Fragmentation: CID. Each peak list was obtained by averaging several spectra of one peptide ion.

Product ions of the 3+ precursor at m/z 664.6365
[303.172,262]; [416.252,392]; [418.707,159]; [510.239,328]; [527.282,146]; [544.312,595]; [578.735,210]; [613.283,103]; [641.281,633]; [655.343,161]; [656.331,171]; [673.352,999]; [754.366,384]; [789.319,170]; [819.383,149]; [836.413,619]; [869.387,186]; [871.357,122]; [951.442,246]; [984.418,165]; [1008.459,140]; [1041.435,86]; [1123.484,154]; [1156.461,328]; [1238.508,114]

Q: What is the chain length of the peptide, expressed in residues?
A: The peptide is 16 residues long.

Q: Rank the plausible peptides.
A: LHQMMLDDGDYEQLQR
Estimated probability: 99%

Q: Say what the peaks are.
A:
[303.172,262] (y2); [416.252,392] (y3); [418.707,159] (y6^2+); [510.239,328] (b4); [527.282,146] (y4-17); [544.312,595] (y4); [578.735,210] (b10^2+); [613.283,103] (a5); [641.281,633] (b5); [655.343,161] (y5-18); [656.331,171] (y5-17); [673.352,999] (y5); [754.366,384] (b6); [789.319,170] (none); [819.383,149] (y6-17); [836.413,619] (y6); [869.387,186] (b7); [871.357,122] (y14^2+); [951.442,246] (y7); [984.418,165] (b8); [1008.459,140] (y8); [1041.435,86] (b9); [1123.484,154] (y9); [1156.461,328] (b10); [1238.508,114] (y10)

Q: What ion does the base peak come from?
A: Ion y5 is the peak at m/z 673.352: the last 5 residues (EQLQR), charge 1+.

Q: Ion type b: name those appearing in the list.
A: b4, b5, b6, b7, b8, b9 and b10.

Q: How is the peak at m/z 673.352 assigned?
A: At m/z 673.352 the ion is y5, which denotes the last 5 residues (EQLQR), charge 1+.